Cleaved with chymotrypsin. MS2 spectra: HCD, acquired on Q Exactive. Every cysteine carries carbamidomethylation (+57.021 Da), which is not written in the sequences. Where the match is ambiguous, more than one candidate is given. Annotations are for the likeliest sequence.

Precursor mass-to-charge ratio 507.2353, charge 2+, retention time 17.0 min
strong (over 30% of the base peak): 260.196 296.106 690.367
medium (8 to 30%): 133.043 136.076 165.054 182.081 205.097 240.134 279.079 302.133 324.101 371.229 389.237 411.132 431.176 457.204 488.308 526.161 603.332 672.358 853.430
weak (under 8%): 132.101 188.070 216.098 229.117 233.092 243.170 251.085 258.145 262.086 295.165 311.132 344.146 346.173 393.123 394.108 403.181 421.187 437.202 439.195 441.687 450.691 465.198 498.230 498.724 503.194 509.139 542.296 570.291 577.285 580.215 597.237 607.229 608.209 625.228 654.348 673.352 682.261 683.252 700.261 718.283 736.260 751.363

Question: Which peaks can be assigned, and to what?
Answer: 296.106: a2+, 690.367: y6+, 260.196: y2+, 240.134: int. EK-H2O, 136.076: immonium Y, 324.101: b2+, 133.043: a1+, 526.161: b4+, 488.308: y4+, 302.133: int. SDV, 853.430: y7+, 431.176: int. SDVE, 389.237: y3+, 603.332: y5+, 411.132: b3+, 371.229: y3-H2O+, 672.358: y6-H2O+, 597.237: a5+, 258.145: int. EK, 736.260: b6-H2O+, 132.101: y1+, 498.724: p-NH3++, 243.170: y2-NH3+, 625.228: b5+, 441.687: b7++, 498.230: p-H2O++, 344.146: int. DVE, 393.123: b3-H2O+, 465.198: int. YSDV, 229.117: int. VE

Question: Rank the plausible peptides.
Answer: CYSDVEKL
Conf.: 99%